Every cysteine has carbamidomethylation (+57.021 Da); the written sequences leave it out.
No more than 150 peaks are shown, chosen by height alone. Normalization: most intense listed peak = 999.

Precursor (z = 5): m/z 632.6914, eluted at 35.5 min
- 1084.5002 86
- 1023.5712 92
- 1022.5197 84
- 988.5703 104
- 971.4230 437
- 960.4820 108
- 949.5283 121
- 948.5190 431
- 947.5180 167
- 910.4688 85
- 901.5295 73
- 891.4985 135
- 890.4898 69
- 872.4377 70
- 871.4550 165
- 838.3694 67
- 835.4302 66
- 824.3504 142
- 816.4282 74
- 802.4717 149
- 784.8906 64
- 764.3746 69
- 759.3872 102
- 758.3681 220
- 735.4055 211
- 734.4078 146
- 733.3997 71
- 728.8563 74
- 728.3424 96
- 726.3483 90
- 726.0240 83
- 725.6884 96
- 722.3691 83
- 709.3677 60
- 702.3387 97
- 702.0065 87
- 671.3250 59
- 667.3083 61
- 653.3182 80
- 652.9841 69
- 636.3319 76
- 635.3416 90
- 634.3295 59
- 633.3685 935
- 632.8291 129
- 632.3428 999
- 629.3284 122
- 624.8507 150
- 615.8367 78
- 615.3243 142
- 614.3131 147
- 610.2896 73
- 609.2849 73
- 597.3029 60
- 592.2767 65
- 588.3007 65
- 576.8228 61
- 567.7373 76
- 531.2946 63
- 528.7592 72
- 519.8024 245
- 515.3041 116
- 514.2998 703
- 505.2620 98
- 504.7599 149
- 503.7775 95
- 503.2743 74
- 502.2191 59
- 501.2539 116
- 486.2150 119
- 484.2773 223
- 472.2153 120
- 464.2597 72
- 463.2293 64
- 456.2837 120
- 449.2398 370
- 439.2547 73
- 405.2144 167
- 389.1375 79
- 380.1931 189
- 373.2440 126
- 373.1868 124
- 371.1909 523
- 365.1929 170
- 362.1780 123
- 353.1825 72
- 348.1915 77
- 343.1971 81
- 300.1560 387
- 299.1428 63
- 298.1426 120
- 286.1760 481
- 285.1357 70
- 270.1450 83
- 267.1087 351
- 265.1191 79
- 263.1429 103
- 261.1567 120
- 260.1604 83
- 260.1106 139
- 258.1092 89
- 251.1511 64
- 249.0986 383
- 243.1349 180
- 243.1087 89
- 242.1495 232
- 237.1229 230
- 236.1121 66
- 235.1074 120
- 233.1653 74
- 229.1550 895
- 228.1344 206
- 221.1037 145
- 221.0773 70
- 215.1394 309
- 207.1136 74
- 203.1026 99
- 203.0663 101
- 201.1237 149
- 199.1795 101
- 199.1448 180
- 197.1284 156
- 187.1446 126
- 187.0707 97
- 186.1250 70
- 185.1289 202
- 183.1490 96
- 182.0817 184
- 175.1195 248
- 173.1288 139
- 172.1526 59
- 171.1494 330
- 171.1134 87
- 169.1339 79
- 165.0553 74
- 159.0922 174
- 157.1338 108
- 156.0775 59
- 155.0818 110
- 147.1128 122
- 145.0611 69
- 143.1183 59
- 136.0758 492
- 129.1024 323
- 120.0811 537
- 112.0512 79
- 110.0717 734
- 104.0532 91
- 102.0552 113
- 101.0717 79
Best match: EHLTEGGNM(ox)AFHNHLNDFAHIEDPLER, 85%; or other, 15%
Molecular formula: C136H199N41O45S; Mass error: -1.8 ppm; Explained intensity: 23%; Backbone bonds with an ion: 17 of 26; Source protein: Inorganic phosphate transporter PHO84 (PHO84, P25297); Residues: 19-45
Peaks accounted for:
- 175.12: y1
- 514.30: y4
- 629.33: y5
- 758.37: y6
- 871.46: y7
- 504.76: y8^2
- 671.33: y11^2
- 728.34: y12^2
- 784.89: y13^2
- 652.98: y16^3
- 702.01: y17^3
- 725.69: y18^3
- 267.11: b2
- 380.19: b3
- 610.29: b5
- 667.31: b6
- 838.37: b8
- 249.10: b2-H2O
- 362.18: b3-H2O
- 463.23: b4-H2O
- 592.28: b5-H2O
- 102.06: a1
- 365.19: int NHL
- 104.05: immonium M
- 110.07: immonium H
- 120.08: immonium F
- 505.26: y8^2 isotope
- 515.30: y4 isotope
- 653.32: y16^3 isotope
- 702.34: y17^3 isotope
- 726.02: y18^3 isotope

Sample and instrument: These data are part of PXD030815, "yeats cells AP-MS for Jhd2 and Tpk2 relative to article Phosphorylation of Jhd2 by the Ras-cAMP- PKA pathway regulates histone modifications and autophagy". Sample species: Saccharomyces cerevisiae. Conditions of this sample: material: affinity-purified protein complexes from cell lysate; medium: YPD rich medium; time: grown to OD600 1.0; extract: anti-FLAG or IgG bead affinity purification, on-bead trypsin digest. Digestion: trypsin. The fragmentation method was HCD, and the measurements were made on Q Exactive HF.